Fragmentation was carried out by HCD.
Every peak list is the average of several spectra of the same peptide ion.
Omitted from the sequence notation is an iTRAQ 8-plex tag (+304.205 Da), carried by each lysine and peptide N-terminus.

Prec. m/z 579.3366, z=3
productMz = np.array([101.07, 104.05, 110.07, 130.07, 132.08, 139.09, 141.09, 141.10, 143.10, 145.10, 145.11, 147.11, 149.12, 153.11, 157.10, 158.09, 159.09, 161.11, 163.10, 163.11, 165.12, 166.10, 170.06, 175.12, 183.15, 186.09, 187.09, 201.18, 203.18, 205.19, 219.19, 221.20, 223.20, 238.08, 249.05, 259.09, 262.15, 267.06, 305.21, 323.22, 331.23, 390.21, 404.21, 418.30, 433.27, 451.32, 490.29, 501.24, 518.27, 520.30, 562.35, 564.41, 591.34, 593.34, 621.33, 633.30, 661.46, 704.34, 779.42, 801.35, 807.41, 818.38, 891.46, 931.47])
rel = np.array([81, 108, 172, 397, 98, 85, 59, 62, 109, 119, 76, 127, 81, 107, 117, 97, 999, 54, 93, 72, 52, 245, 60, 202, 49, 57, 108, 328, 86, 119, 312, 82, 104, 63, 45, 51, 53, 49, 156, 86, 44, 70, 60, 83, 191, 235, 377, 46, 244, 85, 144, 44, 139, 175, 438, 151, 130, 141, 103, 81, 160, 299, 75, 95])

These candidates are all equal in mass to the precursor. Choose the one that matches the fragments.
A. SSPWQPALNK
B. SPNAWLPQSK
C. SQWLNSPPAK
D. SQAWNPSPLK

Answer D: SQAWNPSPLK. Matching the b and y ions to the spectrum gives 1 for A, 1 for B, 2 for C and 7 for D.

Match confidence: very high, 99%
Fragment annotation: 101.07 -> immonium Q | 159.09 -> immonium W | 305.21 -> tag ion | 331.23 -> y3^2 | 451.32 -> y1 | 520.30 -> b2 | 564.41 -> y2 | 591.34 -> b3 | 661.46 -> y3 | 891.46 -> b5